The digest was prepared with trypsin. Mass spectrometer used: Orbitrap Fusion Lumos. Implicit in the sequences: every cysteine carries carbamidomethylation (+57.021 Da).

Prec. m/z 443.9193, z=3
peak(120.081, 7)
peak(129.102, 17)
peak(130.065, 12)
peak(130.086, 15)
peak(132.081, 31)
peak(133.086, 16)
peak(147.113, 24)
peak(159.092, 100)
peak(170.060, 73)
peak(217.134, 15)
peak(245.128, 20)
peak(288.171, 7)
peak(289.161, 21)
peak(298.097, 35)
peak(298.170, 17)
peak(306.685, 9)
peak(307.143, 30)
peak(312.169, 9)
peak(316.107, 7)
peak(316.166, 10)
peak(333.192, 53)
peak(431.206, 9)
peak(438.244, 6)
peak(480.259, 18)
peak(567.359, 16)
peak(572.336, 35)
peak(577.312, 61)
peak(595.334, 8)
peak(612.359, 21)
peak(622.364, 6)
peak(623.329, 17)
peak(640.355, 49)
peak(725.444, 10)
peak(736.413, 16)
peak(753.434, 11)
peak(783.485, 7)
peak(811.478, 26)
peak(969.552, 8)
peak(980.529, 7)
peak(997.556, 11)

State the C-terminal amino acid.
K (lysine).

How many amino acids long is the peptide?
A total of 10 residues.

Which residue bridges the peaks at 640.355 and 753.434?
Observed difference: 113.079. Matching residue: leucine or isoleucine (L/I). Residue mass: 113.084.

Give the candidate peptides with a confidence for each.
1. WTRPVLPFWK (confidence 99%)

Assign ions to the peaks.
120.08 = imm. F; 129.10 = y1-H2O; 130.09 = y1-NH3; 147.11 = y1; 159.09 = imm. W; 217.13 = internal-PF-CO; 245.13 = internal-PF; 289.16 = y4 2+; 312.17 = b5-NH3 2+; 316.17 = y2-NH3; 333.19 = y2; 431.21 = internal-PFW; 438.24 = p-NH3 3+; 480.26 = y3; 572.34 = y9 2+; 577.31 = y4; 612.36 = a5; 623.33 = b5-NH3; 640.36 = b5; 725.44 = a6; 736.41 = b6-NH3; 753.43 = b6; 980.53 = b8-NH3; 997.56 = b8

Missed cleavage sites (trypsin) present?
Zero.

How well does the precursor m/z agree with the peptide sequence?
The computed m/z is 443.9204; the error is therefore -2.5 ppm.